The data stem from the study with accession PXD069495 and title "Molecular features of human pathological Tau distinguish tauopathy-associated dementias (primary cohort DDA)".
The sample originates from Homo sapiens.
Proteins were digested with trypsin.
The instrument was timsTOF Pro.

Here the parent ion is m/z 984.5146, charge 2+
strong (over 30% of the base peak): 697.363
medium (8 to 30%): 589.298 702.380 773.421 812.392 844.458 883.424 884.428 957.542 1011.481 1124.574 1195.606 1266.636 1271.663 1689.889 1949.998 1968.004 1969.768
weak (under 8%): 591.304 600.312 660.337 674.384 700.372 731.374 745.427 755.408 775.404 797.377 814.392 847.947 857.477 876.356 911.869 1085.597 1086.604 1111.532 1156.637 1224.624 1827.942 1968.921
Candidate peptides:
  AALEGFLAALQADPPQAER - almost certain
Chemical formula: C87H138N24O28
Monoisotopic mass: 1967.0112 Da
Error: +1.7 ppm
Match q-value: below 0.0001
Source protein: Amyloid beta precursor like protein 1 (APLP1, P51693)
Protein positions: 390-408
Observed mass: 1967.015 Da
Labelled peaks: y5 600.312, y6 +P 697.363, y7 +D 812.392, y8 +A 883.424, y9 +Q 1011.481, y10 +L 1124.574, y11 +A 1195.606, y12 +A 1266.636, b6 589.298, b7 +L 702.380, b8 +A 773.421, b9 +A 844.458, b10 +L 957.542, b11 +Q 1085.597, b12 +A 1156.637, b13 +D 1271.663, b8-H2O 755.408, a7 674.384, a8 745.427, y8 M+1 884.428, b11 M+1 1086.604